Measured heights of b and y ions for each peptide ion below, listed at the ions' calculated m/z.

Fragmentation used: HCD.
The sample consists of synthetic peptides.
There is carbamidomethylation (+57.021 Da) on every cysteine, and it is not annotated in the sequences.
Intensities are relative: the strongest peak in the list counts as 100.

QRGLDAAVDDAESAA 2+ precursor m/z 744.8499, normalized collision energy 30
161.0921	25	y2
248.1241	24	y3
285.1670	4	b2
342.1884	2	b3
356.6905	13	b7^2
377.1667	6	y4
406.2247	22	b8^2
448.2038	1	y5
455.2725	8	b4
463.7382	15	b9^2
521.2516	100	b10^2
556.7702	33	b11^2
570.2994	31	b5
621.2914	17	b12^2
641.3365	22	b6
664.8075	10	b13^2
712.3737	69	b7
811.4421	64	b8
926.4690	27	b9
1041.4960	34	b10
1112.5331	28	b11
1241.5757	31	b12
1328.6077	5	b13

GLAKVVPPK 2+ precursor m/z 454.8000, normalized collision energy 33
147.1128	19	y1
171.1128	18	b2
244.1656	41	y2
333.2209	6	b7^2
334.2287	6	y6^2
341.2183	100	y3
369.7473	5	y7^2
370.2449	6	b4
440.2867	11	y4
469.3133	19	b5
539.3552	7	y5
568.3817	60	b6
665.4344	8	b7
667.4501	7	y6
738.4872	14	y7

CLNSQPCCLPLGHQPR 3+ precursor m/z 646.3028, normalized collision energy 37
175.1190	6	y1
272.1717	19	y2
274.1220	16	b2
297.6590	2	y5^2
388.1649	10	b3
400.2303	9	y3
402.7274	8	y7^2
475.1969	6	b4
537.2892	4	y4
594.3107	20	y5
603.2555	8	b5
619.3000	5	y10^2
667.8265	14	y11^2
707.3947	10	y6
804.4475	100	y7
917.5316	15	y8
1077.5623	17	y9
1237.5929	7	y10
1334.6456	19	y11

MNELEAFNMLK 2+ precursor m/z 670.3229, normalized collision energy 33
147.1128	23	y1
246.0907	100	b2
260.1969	19	y2
375.1333	83	b3
391.2374	17	y3
483.2599	1	y8^2
488.2173	6	b4
505.2803	30	y4
617.2599	2	b5
652.3487	35	y5
688.2971	4	b6
723.3858	71	y6
852.4284	99	y7
949.4084	2	b8
965.5125	63	y8
1094.5551	41	y9
1208.5980	18	y10

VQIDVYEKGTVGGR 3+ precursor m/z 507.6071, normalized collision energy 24
228.1343	26	b2
289.1619	3	y3
337.7008	2	y7^2
341.2183	2	b3
388.2303	1	y4
402.2221	2	y8^2
483.7538	7	y9^2
489.2780	1	y5
533.2880	9	y10^2
546.2994	6	y6
567.2955	1	b10^2
590.8015	21	y11^2
647.3435	100	y12^2
674.3944	2	y7
711.3728	22	y13^2
803.4370	3	y8
966.5003	2	y9

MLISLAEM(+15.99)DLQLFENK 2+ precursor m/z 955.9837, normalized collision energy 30
147.1128	9	y1
245.1318	100	b2
261.1557	38	y2
358.2159	20	b3
390.1983	27	y3
445.2479	25	b4
537.2667	57	y4
558.3320	6	b5
629.3691	5	b6
650.3508	42	y5
677.3214	1	y11^2
733.8634	4	y12^2
777.3795	2	y13^2
778.4094	21	y6
833.9214	2	y14^2
891.4935	16	y7
1006.5204	18	y8
1020.4741	7	b9
1133.5581	2	b10
1153.5558	20	y9
1261.6167	4	b11
1282.5984	29	y10
1353.6355	48	y11
1374.7007	2	b12
1466.7196	11	y12
1553.7516	20	y13
1666.8357	6	y14